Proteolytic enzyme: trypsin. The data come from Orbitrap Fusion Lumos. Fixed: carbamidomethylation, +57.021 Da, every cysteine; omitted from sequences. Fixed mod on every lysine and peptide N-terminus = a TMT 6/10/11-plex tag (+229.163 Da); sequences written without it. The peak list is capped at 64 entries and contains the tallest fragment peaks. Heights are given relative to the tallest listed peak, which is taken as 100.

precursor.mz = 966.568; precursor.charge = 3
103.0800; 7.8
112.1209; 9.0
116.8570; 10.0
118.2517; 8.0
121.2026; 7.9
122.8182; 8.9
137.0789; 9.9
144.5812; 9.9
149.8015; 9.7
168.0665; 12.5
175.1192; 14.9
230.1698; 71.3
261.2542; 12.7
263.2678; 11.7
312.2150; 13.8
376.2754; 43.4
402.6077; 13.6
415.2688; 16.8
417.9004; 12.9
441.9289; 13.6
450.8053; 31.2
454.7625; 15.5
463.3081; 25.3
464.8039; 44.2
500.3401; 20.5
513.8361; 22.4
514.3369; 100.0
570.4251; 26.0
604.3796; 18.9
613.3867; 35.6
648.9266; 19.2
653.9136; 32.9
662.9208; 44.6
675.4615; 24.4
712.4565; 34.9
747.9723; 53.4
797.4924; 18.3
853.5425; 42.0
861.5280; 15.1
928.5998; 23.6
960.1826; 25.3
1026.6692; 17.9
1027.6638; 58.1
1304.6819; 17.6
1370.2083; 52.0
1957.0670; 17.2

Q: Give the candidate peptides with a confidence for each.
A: KQNVVPTVVAVGGDVDADVLSK (very high)

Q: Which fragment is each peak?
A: 376.28 = y1 | 463.31 = y2 | 675.46 = y4 | 861.53 = y6 | 1304.68 = y11 | 415.27 = b3(2+) | 928.60 = b4 | 464.80 = b4(2+) | 1027.66 = b5 | 514.34 = b5(2+) | 613.39 = b7(2+) | 662.92 = b8(2+) | 712.46 = b9(2+) | 747.97 = b10(2+) | 604.38 = b7-H2O(2+) | 653.91 = b8-H2O(2+) | 230.17 = whole tag

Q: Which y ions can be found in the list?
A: y1, y2, y4, y6 and y11.

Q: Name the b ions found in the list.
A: b3, b4, b5, b7, b8, b9 and b10.

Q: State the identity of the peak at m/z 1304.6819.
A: m/z 1304.6819 is identified as y11, representing the last 11 residues (GGDVDADVLSK), charge 1+.